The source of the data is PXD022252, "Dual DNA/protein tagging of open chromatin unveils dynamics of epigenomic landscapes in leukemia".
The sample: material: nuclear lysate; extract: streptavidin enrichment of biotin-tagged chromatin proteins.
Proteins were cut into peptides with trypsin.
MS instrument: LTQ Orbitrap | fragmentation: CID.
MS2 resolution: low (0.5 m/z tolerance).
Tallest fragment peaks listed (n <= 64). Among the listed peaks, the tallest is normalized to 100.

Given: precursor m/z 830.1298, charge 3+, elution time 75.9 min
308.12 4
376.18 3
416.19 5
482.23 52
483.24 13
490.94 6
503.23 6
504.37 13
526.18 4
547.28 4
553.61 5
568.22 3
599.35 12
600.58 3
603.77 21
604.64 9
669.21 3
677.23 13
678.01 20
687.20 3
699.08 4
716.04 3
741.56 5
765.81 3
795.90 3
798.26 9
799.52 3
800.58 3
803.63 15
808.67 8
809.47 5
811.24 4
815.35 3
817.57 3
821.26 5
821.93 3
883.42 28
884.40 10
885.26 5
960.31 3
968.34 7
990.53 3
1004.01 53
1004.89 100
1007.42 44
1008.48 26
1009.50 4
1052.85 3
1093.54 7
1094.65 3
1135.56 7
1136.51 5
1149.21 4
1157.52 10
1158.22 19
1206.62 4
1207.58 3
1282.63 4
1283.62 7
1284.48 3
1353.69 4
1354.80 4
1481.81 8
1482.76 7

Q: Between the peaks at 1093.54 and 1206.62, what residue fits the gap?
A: The gap is 113.08, which matches leucine or isoleucine (L/I), residue mass 113.08.

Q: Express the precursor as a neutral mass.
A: 2487.368 Da. Working: subtract the proton mass 1.00728 from the m/z, then multiply by 3.

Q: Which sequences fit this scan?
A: (+229.16)-SVSPSPVPLLFQPDQNAPPIR, near certain

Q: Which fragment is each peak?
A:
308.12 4 ?
376.18 3 ?
416.19 5 b2
482.23 52 y4
483.24 13 y4 13C
490.94 6 ?
503.23 6 b3
504.37 13 y9(2+)
526.18 4 ?
547.28 4 ?
553.61 5 ?
568.22 3 y10(2+)
599.35 12 ?
600.58 3 ?
603.77 21 b10(2+)
604.64 9 ?
669.21 3 ?
677.23 13 b11(2+)
678.01 20 ?
687.20 3 b5
699.08 4 ?
716.04 3 ?
741.56 5 b12(2+)
765.81 3 ?
795.90 3 ?
798.26 9 ?
799.52 3 ?
800.58 3 ?
803.63 15 y14(2+)
808.67 8 ?
809.47 5 ?
811.24 4 ?
815.35 3 ?
817.57 3 ?
821.26 5 ?
821.93 3 ?
883.42 28 b7
884.40 10 b7 13C
885.26 5 ?
960.31 3 ?
968.34 7 ?
990.53 3 ?
1004.01 53 b17(2+)
1004.89 100 ?
1007.42 44 y9
1008.48 26 y9 13C
1009.50 4 ?
1052.85 3 ?
1093.54 7 b9
1094.65 3 b9 13C
1135.56 7 y10
1136.51 5 y10 13C
1149.21 4 ?
1157.52 10 b20(2+)
1158.22 19 ?
1206.62 4 b10
1207.58 3 b10 13C
1282.63 4 y11
1283.62 7 ?
1284.48 3 ?
1353.69 4 b11
1354.80 4 b11 13C
1481.81 8 b12
1482.76 7 b12 13C

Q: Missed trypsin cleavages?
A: None.